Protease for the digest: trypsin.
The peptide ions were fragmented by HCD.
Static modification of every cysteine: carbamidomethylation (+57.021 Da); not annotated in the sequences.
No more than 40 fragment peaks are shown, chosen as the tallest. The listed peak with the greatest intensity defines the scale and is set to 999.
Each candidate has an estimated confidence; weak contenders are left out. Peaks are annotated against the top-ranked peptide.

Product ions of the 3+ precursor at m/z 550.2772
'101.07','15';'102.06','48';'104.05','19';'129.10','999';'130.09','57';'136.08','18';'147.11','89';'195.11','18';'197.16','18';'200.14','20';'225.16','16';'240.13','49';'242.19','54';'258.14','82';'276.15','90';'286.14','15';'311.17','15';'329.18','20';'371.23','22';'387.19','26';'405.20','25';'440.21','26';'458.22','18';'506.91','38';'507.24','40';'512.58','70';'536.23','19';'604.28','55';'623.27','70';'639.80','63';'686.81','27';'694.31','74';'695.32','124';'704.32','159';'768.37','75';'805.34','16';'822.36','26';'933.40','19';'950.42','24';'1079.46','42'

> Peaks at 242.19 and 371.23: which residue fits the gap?
That is a gap of 129.04, so it matches glutamate (E) (residue mass 129.04).

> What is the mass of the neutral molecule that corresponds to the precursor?
1647.810 Da, obtained as 3 × (m/z − 1.00728).

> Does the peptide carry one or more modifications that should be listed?
Nope.

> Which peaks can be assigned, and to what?
mz,ion
101.07,Q immonium
102.06,E immonium
104.05,M immonium
129.10,y(1)-H2O+
130.09,y(1)-NH3+
147.11,y(1)+
200.14,internal AK
225.16,b(2)-NH3+
242.19,b(2)+
258.14,y(2)-H2O+
276.15,y(2)+
311.17,internal KEA-H2O
329.18,internal KEA
371.23,b(3)+
387.19,y(3)-H2O+
405.20,y(3)+
458.22,internal EAKE
512.58,y(13)+++
536.23,y(4)+
604.28,y(10)++
623.27,y(5)+
639.80,y(11)++
694.31,y(6)+
695.32,y(12)-H2O++
704.32,y(12)++
768.37,y(13)++
805.34,y(7)-NH3+
822.36,y(7)+
933.40,y(8)-NH3+
950.42,y(8)+
1079.46,y(9)+

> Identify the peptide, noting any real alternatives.
LKEAKEQQASMEEK
Conf.: 99%